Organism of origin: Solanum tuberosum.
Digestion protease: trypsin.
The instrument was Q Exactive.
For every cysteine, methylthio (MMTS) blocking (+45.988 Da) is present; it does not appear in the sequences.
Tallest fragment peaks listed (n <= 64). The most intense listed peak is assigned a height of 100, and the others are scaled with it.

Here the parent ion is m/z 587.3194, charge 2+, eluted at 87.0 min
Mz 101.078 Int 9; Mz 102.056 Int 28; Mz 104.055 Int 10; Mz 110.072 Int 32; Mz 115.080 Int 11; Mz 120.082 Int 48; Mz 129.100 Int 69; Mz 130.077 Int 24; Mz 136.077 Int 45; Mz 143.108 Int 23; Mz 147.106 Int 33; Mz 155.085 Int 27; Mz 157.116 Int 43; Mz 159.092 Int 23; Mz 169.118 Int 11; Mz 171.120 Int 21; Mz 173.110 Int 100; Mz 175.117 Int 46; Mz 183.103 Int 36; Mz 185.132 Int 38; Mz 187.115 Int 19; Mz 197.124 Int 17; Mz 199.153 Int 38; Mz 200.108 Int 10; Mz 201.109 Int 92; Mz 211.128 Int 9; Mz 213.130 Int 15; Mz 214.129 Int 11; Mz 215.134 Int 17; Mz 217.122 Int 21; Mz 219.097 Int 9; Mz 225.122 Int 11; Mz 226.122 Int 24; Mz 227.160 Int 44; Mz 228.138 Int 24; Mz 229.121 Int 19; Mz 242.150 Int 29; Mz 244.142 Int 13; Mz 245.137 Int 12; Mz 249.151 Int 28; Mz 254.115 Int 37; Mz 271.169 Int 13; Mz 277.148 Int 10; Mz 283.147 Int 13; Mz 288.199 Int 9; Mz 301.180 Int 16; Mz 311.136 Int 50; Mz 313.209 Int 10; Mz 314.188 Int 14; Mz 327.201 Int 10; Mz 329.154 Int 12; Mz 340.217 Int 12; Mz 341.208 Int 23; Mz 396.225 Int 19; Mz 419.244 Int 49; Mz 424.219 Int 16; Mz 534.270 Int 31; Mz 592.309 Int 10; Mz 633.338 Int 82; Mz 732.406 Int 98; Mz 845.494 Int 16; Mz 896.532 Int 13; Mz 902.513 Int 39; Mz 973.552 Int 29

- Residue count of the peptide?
  11 residues.

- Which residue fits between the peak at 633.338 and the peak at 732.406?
  Difference 99.068, in line with valine (V) (residue mass 99.068).

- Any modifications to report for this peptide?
  None to report.

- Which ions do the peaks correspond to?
  175.12 -> y1 +R, 419.24 -> y3 +MI, 534.27 -> y4 +D, 633.34 -> y5 +V, 732.41 -> y6 +V, 845.49 -> y7 +L, 902.51 -> y8 +G, 973.55 -> y9 +A, 254.12 -> b3-H2O, 311.14 -> b4-H2O, 424.22 -> b5-H2O, 102.06 -> a1, 242.15 -> int. AGL, 104.06 -> immonium M

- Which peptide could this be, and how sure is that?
  EAAGLVVDMIR (99%)

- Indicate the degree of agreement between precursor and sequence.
  theoretical_mz=587.3184; error=+1.6 ppm.

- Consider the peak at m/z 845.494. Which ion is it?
  The ion observed at m/z 845.494 is y7. It represents the last 7 residues (LVVDMIR), charge 1+.

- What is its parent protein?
  RuvB-like helicase (KY290_030130, A0ABQ7UNW5), residues 272 to 282 (not unique: other genes encoding it, 2).

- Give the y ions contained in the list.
  y1, y3, y4, y5, y6, y7, y8 and y9.